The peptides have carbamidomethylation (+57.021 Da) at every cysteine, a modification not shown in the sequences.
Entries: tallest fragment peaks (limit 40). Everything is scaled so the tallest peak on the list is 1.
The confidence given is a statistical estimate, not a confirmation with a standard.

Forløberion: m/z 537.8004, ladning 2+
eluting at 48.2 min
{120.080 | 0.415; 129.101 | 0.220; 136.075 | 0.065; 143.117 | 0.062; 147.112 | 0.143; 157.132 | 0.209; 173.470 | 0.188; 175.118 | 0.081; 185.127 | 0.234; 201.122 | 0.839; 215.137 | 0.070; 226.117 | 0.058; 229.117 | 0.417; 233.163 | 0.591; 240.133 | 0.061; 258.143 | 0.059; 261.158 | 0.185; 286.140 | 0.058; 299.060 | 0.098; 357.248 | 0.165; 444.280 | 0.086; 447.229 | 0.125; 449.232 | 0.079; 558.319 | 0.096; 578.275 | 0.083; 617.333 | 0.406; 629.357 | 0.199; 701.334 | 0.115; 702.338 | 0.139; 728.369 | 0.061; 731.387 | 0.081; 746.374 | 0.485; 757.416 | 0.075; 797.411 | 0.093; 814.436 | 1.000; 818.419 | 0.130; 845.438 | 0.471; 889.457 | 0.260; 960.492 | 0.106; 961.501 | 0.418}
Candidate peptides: {"IFGQANSPLK": "near certain"}
Elemental formula: C49H79N13O14 | Calculated monoisotopic mass: 1073.5869 Da | Error: -0.6 ppm | Intensity explained: 42% | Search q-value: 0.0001 | Order not fixed by the main ion series: P8-L9
Peak assignments: 147.112 = y1 | 357.248 = y3 | 444.280 = y4 | 558.319 = y5 | 629.357 = y6 | 757.416 = y7 | 814.436 = y8 | 961.501 = y9 | 261.158 = b2 | 129.101 = y1-18 | 797.411 = y8-17 | 233.163 = a2 | 120.080 = imm F

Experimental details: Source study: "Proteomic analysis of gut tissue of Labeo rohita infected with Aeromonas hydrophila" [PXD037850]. Sample origin: Labeo rohita. Protease used: trypsin. These are HCD spectra acquired on Orbitrap Fusion.